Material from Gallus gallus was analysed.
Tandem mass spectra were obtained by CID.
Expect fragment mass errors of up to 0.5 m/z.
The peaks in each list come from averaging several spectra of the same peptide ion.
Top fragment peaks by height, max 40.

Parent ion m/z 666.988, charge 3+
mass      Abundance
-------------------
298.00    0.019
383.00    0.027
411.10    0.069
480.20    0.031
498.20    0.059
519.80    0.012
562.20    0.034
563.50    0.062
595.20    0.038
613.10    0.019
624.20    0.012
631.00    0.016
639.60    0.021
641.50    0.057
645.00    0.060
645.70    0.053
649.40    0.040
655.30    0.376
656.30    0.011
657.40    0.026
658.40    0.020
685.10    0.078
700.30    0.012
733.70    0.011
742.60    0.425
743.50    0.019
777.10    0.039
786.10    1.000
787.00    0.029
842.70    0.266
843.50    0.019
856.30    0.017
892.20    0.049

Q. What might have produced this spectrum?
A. ESVLSDSGVSEYEKDNIK - 0.99

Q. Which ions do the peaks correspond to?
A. y_9++ (563.50), y_11++ +GV (641.50), y_12++ +S (685.10), y_13++ +D (742.60), y_14++ +S (786.10), y_15++ +L (842.70), y_16++ +V (892.20), y_16+++ (595.20), b_5-H2O (498.20)

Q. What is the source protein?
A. Vitellogenin-1 (VTG1, P87498), residues 1721 to 1738.

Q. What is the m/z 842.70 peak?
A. What appears at m/z 842.70 is y_15++, namely the last 15 residues (LSDSGVSEYEKDNIK), charge 2+.

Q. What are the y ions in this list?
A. y9, y11, y12, y13, y14, y15 and y16.